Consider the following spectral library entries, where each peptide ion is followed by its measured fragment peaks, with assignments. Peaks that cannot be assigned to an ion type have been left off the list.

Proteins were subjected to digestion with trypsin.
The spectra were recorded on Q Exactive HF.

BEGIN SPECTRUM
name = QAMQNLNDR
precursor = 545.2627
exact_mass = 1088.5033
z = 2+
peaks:
101.071|104 = a1
104.053|561 = imm(M)
175.119|841 = y1
228.135|45 = int NL
243.109|102 = int QN
260.106|175 = int MQ
273.119|41 = y2-NH3
290.143|77 = y2
371.187|133 = y6-H2O^2+
374.151|48 = int MQN
387.163|232 = y3-NH3
404.191|262 = y3
500.244|46 = y4-NH3
517.273|368 = y4
614.293|245 = y5-NH3
631.317|1000 = y5
741.364|201 = y6-H2O
742.349|602 = y6-NH3
759.375|872 = y6
890.413|838 = y7
END SPECTRUM
Estimated probability: 90%

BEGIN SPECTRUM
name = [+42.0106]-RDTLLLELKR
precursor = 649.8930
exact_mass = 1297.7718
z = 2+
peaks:
102.055|85 = imm(E)
158.093|137 = y1-NH3
175.119|1000 = y1
416.295|200 = y3
545.340|69 = y4
641.385|162 = p-NH3^2+
658.425|233 = y5
771.512|313 = y6
883.495|337 = b7
985.640|335 = y8
996.577|66 = b8
1100.673|217 = y9
1124.675|276 = b9
END SPECTRUM
Estimated probability: 85%

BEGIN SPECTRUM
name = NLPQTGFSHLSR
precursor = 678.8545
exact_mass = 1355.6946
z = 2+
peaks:
101.071|30 = imm(Q)
110.072|78 = imm(H)
120.081|33 = imm(F)
175.118|199 = y1
198.123|121 = int PQ-CO
200.140|423 = a2
226.119|303 = int PQ
228.134|41 = b2
262.151|82 = y2
327.168|39 = int PQT
338.182|29 = int SHL
375.233|40 = y3
512.292|97 = y4
556.288|46 = y10-H2O^2+
599.325|167 = y5
746.395|52 = y6
803.415|420 = y7
904.462|1000 = y8
1014.504|195 = y9-H2O
1032.513|124 = y9
1129.582|446 = y10
END SPECTRUM
Estimated probability: 99%

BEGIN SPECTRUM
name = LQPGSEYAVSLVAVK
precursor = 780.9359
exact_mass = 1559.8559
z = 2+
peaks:
129.103|637 = y1-H2O
130.086|194 = y1-NH3
136.075|672 = imm(Y)
147.113|619 = y1
224.103|180 = int PGS-H2O
225.124|718 = b2-NH3
242.114|598 = int PGS
242.149|1000 = b2
317.218|446 = y3
371.156|971 = int PGSE
416.287|179 = y4
605.259|467 = int PGSEYA
616.406|553 = y6
715.471|615 = y7
786.505|649 = y8
949.570|983 = y9
1165.648|246 = y11
1222.677|292 = y12
1319.711|223 = y13
END SPECTRUM
Estimated probability: 99%